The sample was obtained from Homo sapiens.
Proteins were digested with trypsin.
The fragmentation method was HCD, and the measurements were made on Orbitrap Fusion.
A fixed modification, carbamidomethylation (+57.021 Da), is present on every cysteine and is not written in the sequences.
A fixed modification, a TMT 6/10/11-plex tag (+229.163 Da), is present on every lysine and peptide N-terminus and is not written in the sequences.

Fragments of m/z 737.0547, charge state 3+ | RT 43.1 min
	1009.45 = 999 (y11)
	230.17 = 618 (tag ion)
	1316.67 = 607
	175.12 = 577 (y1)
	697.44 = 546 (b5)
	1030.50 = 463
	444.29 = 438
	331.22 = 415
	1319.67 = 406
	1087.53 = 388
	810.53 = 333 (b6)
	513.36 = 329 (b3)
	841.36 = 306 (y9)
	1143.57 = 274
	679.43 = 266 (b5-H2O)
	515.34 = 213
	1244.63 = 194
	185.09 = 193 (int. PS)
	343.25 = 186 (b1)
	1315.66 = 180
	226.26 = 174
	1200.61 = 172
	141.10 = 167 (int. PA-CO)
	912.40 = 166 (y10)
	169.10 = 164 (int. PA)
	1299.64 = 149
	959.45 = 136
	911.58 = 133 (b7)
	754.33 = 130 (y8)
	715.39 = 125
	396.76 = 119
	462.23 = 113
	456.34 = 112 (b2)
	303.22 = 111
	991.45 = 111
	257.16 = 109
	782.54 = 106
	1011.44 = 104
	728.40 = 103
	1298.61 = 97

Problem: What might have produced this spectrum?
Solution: LLGPSLTSTTPASSSSGSSSR (very strong, 99%)

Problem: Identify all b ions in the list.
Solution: b1, b2, b3, b5, b6 and b7.

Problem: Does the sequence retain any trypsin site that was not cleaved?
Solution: Count: 0.